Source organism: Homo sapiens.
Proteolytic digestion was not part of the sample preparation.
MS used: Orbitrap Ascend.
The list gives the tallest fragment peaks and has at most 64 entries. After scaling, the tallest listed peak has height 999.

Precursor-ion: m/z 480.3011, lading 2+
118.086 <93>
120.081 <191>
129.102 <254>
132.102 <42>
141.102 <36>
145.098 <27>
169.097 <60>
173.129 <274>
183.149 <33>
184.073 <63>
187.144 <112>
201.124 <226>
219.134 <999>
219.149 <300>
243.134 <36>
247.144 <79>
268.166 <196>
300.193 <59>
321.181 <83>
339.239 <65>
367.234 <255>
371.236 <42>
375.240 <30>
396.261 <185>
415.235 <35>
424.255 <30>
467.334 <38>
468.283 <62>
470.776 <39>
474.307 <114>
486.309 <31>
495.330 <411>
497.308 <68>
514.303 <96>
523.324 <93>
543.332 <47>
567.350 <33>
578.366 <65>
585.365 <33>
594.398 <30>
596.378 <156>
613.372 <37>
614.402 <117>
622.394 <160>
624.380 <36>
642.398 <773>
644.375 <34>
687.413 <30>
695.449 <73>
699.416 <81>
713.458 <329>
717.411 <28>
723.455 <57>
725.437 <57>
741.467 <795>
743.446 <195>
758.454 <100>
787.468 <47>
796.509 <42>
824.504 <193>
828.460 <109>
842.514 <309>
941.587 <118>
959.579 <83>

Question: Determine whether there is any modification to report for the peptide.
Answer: No, none.

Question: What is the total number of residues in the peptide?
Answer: It has 9 residues.

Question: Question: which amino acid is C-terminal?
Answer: The residue is valine (V).

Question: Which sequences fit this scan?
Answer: FVKPAVVTV - 99%

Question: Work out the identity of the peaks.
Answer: 118.086 (y1), 219.134 (y2), 585.365 (y6), 713.458 (y7), 247.144 (b2), 375.240 (b3), 543.332 (b5), 642.398 (b6), 741.467 (b7), 371.236 (b7^2), 842.514 (b8), 201.124 (y2-H2O), 300.193 (y3-H2O), 567.350 (y6-H2O), 695.449 (y7-H2O), 723.455 (b7-H2O), 824.504 (b8-H2O), 219.149 (a2), 614.402 (a6), 141.102 (PA-CO internal), 169.097 (PA internal), 268.166 (PAV internal), 367.234 (PAVV internal), 396.261 (VKPA internal), 468.283 (PAVVT internal), 120.081 (immonium F)